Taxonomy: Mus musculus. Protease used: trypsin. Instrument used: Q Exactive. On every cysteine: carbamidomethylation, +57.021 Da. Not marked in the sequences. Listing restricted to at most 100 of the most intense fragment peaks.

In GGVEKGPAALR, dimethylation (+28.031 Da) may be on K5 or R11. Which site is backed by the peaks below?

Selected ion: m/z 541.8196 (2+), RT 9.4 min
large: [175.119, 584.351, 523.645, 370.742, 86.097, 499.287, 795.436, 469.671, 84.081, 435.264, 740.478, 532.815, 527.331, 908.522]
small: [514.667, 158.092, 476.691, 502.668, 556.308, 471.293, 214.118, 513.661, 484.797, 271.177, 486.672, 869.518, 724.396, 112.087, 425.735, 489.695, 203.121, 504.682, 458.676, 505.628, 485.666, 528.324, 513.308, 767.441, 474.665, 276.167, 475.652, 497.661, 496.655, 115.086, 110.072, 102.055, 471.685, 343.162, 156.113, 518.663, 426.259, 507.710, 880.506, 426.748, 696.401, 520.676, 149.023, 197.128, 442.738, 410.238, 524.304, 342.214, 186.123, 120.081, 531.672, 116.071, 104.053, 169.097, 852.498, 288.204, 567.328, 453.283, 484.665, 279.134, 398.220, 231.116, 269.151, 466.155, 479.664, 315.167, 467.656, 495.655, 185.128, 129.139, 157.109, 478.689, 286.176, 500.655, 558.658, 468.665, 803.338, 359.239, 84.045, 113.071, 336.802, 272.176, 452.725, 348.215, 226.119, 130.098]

Site assignment: K5 (GGVEK[Dimethyl]GPAALR). y1+ at 175.119, b5+ at 499.287 and y6+ at 584.351 can be matched with the modification on K5, but not with it on R11.

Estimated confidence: 90%
Fragment annotation: 84.05 -> imm. E-H2O; 86.10 -> imm. L/I; 102.06 -> imm. E; 112.09 -> imm. R-NH3; 157.11 -> y1-H2O+; 158.09 -> y1-NH3+; 169.10 -> int(PA); 175.12 -> y1+; 185.13 -> int(AL); 186.12 -> a3+; 214.12 -> b3+; 226.12 -> int(GPA); 271.18 -> y2-NH3+; 286.18 -> int(EK[Dimethyl]); 288.20 -> y2+; 315.17 -> a4+; 342.21 -> y3-NH3+; 343.16 -> b4+; 359.24 -> y3+; 370.74 -> y7++; 398.22 -> b9++; 426.26 -> y8-H2O++; 426.75 -> y8-NH3++; 435.26 -> y8++; 471.29 -> a5+; 484.80 -> y9++; 499.29 -> b5+; 513.31 -> y10++; 527.33 -> y5+; 532.82 -> prec-H2O++; 556.31 -> b6+; 567.33 -> y6-NH3+; 584.35 -> y6+; 696.40 -> a8+; 724.40 -> b8+; 740.48 -> y7+; 767.44 -> a9+; 795.44 -> b9+; 852.50 -> y8-NH3+; 869.52 -> y8+; 908.52 -> b10+